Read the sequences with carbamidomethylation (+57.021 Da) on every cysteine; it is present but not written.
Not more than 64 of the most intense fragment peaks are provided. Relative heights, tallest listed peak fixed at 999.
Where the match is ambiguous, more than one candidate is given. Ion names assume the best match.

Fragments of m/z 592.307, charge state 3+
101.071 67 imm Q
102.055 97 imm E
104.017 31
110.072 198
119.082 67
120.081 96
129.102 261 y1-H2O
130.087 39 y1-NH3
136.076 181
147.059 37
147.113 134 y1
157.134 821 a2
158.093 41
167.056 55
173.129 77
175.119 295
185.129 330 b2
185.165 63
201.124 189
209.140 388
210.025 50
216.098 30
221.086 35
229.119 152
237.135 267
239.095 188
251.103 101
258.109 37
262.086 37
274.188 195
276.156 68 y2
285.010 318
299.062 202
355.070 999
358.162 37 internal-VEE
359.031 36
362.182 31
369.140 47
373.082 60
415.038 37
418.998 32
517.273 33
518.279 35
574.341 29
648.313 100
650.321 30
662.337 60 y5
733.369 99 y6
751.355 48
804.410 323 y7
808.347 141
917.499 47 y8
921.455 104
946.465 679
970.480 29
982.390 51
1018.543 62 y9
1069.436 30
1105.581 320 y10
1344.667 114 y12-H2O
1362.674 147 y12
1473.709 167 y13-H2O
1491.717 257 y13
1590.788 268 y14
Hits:
1. AIVEEQSTIAAKEEEK	99%
Chemical formula: C75H127N19O30; Monoisotopic mass: 1773.8996 Da; Share of listed intensity explained: 39%; Bond coverage: 11 of 15; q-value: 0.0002; Taxon: Trypanosoma brucei; Precursor neutral mass: 1773.899 Da; Residues the ladder does not order: A1-I2, E5-Q6, K12-E14

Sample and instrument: The sample was prepared from Trypanosoma brucei. Sample details: material: cells; time: bloodstream form. Digested with trypsin. Instrument of acquisition: Q Exactive. Fragment m/z values are singly charged equivalents where a charge could be assigned, and as recorded otherwise.